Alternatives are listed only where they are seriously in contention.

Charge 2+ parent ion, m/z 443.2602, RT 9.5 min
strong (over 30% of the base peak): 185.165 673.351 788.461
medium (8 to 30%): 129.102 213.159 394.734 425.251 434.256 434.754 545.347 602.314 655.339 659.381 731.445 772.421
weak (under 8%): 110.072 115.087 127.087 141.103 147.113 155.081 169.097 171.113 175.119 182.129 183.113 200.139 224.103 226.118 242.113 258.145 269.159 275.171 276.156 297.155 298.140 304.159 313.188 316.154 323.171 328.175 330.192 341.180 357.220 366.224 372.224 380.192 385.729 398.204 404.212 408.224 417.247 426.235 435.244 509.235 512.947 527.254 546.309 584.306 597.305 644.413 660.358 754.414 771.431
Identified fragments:
a(2)	127.087
b(2)	155.081
y(1)	175.119
b(3)-H2O	224.103
b(3)	242.113
y(2)	304.159
a(4)	313.188
b(4)-H2O	323.171
b(4)	341.180
y(6)-H2O++	357.220
y(6)++	366.224
internal GSVK	372.224
y(7)-H2O++	385.729
y(7)++	394.734
y(3)	417.247
prec-H2O++	434.256
prec-NH3++	434.754
y(4)	545.347
y(5)	644.413
y(6)	731.445
y(7)-NH3	771.431
y(7)	788.461
Candidates:
* PGSVKLER	99%
Modified residues: none
Chemical formula: C38H68N12O12
Monoisotopic mass: 884.5080 Da
Mass error: -2.4 ppm
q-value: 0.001
Protein's organism: Akkermansia muciniphila
Order not shown by the fragments: none

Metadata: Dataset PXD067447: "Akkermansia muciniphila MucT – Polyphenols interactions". Taxon: Akkermansia muciniphila ATCC BAA-835. Experimental condition: strain: MucT (ATCC BAA-835); material: cells; medium: basal medium; treatment: vehicle control; time: 21 h. The proteins underwent trypsin digestion. Which instrument and fragmentation? Orbitrap Exploris 480 and HCD.